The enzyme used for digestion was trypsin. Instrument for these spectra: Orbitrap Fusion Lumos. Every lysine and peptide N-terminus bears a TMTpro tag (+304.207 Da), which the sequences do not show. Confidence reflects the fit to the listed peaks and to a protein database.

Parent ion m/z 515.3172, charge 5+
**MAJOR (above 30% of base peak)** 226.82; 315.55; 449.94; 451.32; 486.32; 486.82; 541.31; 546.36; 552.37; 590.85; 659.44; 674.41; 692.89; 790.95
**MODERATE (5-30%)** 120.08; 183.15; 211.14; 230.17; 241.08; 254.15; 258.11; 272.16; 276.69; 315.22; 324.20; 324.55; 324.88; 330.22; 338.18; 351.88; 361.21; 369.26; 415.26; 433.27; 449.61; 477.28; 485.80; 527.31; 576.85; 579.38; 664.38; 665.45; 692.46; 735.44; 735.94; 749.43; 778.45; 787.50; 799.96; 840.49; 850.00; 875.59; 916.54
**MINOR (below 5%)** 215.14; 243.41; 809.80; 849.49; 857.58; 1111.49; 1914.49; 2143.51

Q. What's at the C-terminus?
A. Lysine [K].

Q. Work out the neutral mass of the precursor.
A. With 1.00728 as the proton mass, (m/z − 1.00728) × 5 = 2571.550 Da.

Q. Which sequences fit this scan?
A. RLHQNQVFGLTVPLITK (confident, 99%)

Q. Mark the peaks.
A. 451.32 is y_1, 552.37 is y_2, 276.69 is y_2^2, 665.45 is y_3, 875.59 is y_5, 477.28 is b_5^2, 541.31 is b_6^2, 361.21 is b_6^3, 590.85 is b_7^2, 664.38 is b_8^2, 692.89 is b_9^2, 749.43 is b_10^2, 799.96 is b_11^2, 849.49 is b_12^2, 674.41 is b_15^3, 857.58 is y_5-18, 790.95 is b_11-18^2, 840.49 is b_12-18^2, 183.15 is internal PL-28, 211.14 is internal PL, 215.14 is internal LT, 254.15 is internal GLT-18, 272.16 is internal GLT, 120.08 is Imm-F

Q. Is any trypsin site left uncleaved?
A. 1 missed: after R1.

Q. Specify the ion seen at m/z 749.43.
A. m/z 749.43 represents b_10^2, namely the first 10 residues (RLHQNQVFGL), charge 2+.